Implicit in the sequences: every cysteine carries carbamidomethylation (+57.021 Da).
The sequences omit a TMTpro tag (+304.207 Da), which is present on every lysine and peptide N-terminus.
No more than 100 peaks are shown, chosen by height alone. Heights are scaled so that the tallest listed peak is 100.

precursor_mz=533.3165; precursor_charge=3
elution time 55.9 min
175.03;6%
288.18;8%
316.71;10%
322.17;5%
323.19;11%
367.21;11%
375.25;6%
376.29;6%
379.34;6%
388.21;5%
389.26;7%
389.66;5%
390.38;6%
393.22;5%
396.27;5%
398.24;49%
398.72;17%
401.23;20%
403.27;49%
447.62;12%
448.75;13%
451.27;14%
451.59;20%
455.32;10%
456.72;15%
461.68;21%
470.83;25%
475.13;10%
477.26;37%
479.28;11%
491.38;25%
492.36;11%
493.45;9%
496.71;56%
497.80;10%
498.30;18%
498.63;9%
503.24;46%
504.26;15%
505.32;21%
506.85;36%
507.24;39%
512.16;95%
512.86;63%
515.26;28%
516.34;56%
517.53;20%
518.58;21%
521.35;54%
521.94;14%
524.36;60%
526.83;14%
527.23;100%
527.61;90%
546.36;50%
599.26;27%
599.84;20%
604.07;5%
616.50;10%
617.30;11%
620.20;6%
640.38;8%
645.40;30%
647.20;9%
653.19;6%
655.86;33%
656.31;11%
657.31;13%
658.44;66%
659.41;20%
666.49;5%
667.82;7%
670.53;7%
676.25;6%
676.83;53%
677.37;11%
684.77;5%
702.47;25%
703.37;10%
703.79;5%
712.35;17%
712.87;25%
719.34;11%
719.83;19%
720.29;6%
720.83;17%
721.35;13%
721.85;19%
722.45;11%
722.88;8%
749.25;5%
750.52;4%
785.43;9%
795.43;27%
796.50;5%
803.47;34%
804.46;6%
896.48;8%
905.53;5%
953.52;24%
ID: VAAVGTHQELLR 0.99
Theoretical neutral mass: 1596.9272 Da | Precursor error: +0.3 ppm | Cleavages seen: 8 of 11 | Source protein: Methionine ABC transporter ATP-binding protein (KY5_5589c, A0A291QGF6) | Taxon: Streptomyces formicae | Observed mass: 1596.928 Da
Ion assignments: y1+ = 175.03, y2+ = 288.18, a1+ = 376.29, y6-H2O++ = 389.26, y6++ = 398.24, y3+ = 401.23, y7++ = 448.75, b7++ = 470.83, y8++ = 477.26, y9++ = 526.83, parent-H2O+++ = 527.61, b3+ = 546.36, b9++ = 599.26, y5-H2O+ = 640.38, b4+ = 645.40, b10++ = 655.86, y5+ = 658.44, y5+ M+1 = 659.41, b5+ = 702.47, b5+ M+1 = 703.37, b11++ = 712.87, b6-H2O+ = 785.43, y6+ = 795.43, y6+ M+1 = 796.50, b6+ = 803.47, b6+ M+1 = 804.46, y7+ = 896.48, y8+ = 953.52

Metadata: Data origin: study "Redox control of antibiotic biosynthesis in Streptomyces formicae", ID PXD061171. The specimen is from Streptomyces formicae. Enzyme used for proteolysis: trypsin. The instrument was Orbitrap Eclipse, and the fragmentation method was CID. Fragment tolerance: 0.5 m/z.